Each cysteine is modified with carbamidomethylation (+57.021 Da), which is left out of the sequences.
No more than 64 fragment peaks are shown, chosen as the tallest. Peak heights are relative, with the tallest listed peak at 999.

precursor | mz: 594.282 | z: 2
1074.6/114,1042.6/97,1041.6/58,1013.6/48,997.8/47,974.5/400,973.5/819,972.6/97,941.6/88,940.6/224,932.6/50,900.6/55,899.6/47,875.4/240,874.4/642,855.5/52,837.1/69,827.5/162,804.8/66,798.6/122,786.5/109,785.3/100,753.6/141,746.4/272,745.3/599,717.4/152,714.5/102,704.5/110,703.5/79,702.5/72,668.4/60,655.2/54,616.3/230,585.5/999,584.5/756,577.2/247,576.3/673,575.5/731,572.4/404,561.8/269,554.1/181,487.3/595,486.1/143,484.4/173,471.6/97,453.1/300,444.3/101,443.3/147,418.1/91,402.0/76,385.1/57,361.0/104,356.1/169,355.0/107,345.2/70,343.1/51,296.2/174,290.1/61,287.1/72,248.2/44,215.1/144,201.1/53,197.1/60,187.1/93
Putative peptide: LTVEEYYDR
P(correct): 99%
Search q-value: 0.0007 | Stretches of unproven order: none
Interpreted peaks: 187.1 a2; 197.1 b2-H2O; 215.1 b2; 290.1 y2; 296.2 b3-H2O; 443.3 b4; 453.1 y3; 487.3 y7++; 572.4 b5; 585.5 parent-H2O++; 616.3 y4; 717.4 b6-H2O; 745.3 y5; 746.4 y5 iso1; 874.4 y6; 875.4 y6 iso1; 973.5 y7; 974.5 y7 iso1; 1013.6 b8; 1074.6 y8

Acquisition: The sample under study is from Populus tremula x Populus alba. The sample: strain: INRA 717-1B4; material: leaf; extract: chitin bead affinity pull-down, SDS-PAGE gel slice in-gel tryptic digest. The proteins underwent trypsin digestion. Data were collected on LTQ Orbitrap Velos. MS2 resolution: low (0.5 m/z tolerance).